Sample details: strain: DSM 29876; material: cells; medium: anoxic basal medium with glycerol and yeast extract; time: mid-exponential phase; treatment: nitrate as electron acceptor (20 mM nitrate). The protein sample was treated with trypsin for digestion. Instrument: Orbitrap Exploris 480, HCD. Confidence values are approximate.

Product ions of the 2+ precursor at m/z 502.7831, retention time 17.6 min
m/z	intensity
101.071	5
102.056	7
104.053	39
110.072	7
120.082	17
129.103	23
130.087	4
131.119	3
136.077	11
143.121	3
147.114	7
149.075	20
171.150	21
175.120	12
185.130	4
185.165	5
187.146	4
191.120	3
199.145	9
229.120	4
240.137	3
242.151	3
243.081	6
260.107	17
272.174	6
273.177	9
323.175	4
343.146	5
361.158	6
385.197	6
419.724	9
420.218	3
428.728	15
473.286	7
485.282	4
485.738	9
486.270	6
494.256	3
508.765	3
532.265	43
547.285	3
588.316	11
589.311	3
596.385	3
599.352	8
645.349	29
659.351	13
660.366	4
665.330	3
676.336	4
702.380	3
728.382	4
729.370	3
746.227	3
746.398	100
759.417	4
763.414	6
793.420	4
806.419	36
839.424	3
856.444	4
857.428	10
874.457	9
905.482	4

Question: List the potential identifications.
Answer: VVFADVQAR (99%)

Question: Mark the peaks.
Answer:
| m/z | ion |
|---|---|
| 101.07 | immonium Q |
| 120.08 | immonium F |
| 171.15 | a2+ |
| 175.12 | y1+ |
| 199.15 | b2+ |
| 473.29 | y4+ |
| 588.32 | y5+ |
| 659.35 | y6+ |
| 806.42 | y7+ |
| 905.48 | y8+ |

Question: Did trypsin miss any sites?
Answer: No site was missed.

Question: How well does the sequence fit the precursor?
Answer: The m/z calculates to 502.7798, so the error is +6.5 ppm.